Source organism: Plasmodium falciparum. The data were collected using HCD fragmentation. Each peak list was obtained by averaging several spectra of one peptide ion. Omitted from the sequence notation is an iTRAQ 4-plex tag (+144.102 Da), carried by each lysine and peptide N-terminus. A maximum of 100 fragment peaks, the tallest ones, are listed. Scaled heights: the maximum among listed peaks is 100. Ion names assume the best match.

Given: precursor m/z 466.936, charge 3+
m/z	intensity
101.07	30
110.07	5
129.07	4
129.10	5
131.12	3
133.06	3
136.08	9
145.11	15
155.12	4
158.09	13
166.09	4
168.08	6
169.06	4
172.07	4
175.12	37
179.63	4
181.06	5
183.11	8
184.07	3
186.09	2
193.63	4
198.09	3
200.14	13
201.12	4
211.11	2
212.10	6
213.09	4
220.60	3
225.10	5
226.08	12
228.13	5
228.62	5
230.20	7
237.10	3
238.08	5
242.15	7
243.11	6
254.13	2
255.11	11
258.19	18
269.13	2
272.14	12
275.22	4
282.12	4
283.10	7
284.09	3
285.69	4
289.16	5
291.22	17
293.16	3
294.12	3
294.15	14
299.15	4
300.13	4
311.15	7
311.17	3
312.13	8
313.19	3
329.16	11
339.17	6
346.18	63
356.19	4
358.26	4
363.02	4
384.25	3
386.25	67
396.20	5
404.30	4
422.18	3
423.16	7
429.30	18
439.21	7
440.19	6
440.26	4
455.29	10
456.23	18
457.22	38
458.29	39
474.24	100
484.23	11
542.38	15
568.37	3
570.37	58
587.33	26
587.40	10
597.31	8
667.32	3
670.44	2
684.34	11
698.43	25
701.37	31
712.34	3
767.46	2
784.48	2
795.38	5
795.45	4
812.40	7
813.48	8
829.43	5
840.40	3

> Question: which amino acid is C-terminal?
The residue is arginine (R).

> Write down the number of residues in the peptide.
11 residues long.

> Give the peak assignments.
175.12 is y1, 289.16 is y2, 346.18 is y3, 474.24 is y4, 587.33 is y5, 701.37 is y6, 829.43 is y7, 258.19 is b1, 386.25 is b2, 570.37 is b4, 698.43 is b5, 158.09 is y1-NH3, 272.14 is y2-NH3, 329.16 is y3-NH3, 456.23 is y4-H2O, 457.22 is y4-NH3, 684.34 is y6-NH3, 812.40 is y7-NH3, 440.26 is b3-NH3, 795.45 is b6-NH3, 230.20 is a1, 358.26 is a2, 429.30 is a3, 542.38 is a4, 670.44 is a5, 172.07 is internal-GN, 186.09 is internal-QG, 200.14 is internal-NI-CO, 228.13 is internal-NI, 242.15 is internal-LQ, 243.11 is internal-QN, 300.13 is internal-QGN, 313.19 is internal-QAL, 356.19 is internal-LQN, 101.07 is imm(Q), 145.11 is cleaved tag

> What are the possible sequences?
LQALQNIQGNR (confidence 0.99)